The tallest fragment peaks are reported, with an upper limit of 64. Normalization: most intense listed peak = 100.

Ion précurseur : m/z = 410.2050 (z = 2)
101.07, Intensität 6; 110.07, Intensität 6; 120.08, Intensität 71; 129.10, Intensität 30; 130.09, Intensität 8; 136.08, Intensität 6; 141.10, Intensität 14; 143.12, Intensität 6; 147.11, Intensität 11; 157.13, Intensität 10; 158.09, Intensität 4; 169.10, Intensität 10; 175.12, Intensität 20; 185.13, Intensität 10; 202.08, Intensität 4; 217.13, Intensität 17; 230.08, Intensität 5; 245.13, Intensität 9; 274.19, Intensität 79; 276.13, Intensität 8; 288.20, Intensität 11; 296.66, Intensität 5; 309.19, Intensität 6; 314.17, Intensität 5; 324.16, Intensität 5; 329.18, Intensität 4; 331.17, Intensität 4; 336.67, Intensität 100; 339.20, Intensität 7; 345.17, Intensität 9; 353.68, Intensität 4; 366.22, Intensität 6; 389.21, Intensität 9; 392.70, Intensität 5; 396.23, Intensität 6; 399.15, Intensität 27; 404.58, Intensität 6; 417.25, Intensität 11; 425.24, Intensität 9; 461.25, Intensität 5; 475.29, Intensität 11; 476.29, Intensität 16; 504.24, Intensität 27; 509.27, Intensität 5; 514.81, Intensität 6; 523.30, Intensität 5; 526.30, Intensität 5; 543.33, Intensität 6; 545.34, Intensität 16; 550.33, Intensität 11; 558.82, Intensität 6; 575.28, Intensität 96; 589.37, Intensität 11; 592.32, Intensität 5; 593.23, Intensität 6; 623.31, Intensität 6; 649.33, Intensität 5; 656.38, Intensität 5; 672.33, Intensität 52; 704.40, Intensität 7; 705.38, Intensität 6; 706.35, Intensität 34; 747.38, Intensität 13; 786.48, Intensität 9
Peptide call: FPADDVR
Confidence in the match: 99%
Chemical formula: C36H54N10O12
Calculated monoisotopic mass: 818.3923 Da
Mass error: +3.9 ppm
Share of listed intensity explained: 57%
Backbone bonds with an ion: 6 of 6
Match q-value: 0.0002
Source protein: beta-N-acetylhexosaminidase (Amuc_1032, B2UQX3)
Species: Akkermansia muciniphila
Observed mass: 818.395 Da
Residues the ladder does not order: none
Peaks accounted for: 120.08 = F immonium; 141.10 = int(PA-CO); 158.09 = y1-NH3; 169.10 = int(PA); 175.12 = y1; 217.13 = a2; 245.13 = b2; 274.19 = y2; 336.67 = y6++; 389.21 = y3; 399.15 = int(PADD); 504.24 = y4; 575.28 = y5; 672.33 = y6

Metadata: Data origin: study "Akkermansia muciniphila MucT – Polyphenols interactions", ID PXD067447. The origin of the sample is Akkermansia muciniphila ATCC BAA-835. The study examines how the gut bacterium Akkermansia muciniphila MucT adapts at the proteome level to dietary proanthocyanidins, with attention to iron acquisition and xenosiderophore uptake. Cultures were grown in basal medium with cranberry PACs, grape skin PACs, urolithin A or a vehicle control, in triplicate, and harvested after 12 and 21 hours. The sample: strain: MucT (ATCC BAA-835); material: cells; medium: basal medium; treatment: vehicle control; time: 21 h. Digested with trypsin. Measured on Orbitrap Exploris 480 (HCD).